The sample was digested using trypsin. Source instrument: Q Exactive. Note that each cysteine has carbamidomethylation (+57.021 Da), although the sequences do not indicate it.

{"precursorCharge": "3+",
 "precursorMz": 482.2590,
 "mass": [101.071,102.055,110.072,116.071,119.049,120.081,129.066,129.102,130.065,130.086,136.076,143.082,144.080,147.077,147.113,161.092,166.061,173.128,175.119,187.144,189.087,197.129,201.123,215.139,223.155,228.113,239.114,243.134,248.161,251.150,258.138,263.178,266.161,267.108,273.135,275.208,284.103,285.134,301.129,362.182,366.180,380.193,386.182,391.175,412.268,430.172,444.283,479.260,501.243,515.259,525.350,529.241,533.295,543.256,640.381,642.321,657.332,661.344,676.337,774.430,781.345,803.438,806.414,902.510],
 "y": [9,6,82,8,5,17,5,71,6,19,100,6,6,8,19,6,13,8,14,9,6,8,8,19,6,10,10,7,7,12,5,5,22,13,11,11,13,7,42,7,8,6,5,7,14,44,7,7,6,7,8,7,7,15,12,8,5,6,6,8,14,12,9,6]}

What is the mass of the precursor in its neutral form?
Applying (m/z − 1.00728) × 3 yields 1443.755 Da.

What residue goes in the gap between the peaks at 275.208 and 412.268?
The gap is 137.060, which matches histidine (H), residue mass 137.059.

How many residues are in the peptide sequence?
11 amino acid residues.

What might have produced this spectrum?
* YHEIVYDLHKK: confident

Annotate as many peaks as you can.
147.113 -> y1 | 275.208 -> y2 | 412.268 -> y3 | 525.350 -> y4 | 263.178 -> y4^2+ | 640.381 -> y5 | 803.438 -> y6 | 902.510 -> y7 | 301.129 -> b2 | 430.172 -> b3 | 543.256 -> b4 | 642.321 -> b5 | 129.102 -> y1-H2O | 130.086 -> y1-NH3 | 273.135 -> a2 | 515.259 -> a4 | 215.139 -> internal-EI-CO | 223.155 -> internal-LH-CO | 239.114 -> internal-HE-CO | 243.134 -> internal-EI | 251.150 -> internal-LH | 266.161 -> internal-HK | 267.108 -> internal-HE | 362.182 -> internal-HEI-H2O | 366.180 -> internal-DLH | 380.193 -> internal-HEI | 479.260 -> internal-HEIV | 529.241 -> internal-YDLH | 102.055 -> immonium E | 110.072 -> immonium H | 136.076 -> immonium Y

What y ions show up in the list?
y1, y2, y3, y4, y5, y6 and y7.

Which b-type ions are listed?
b2, b3, b4 and b5.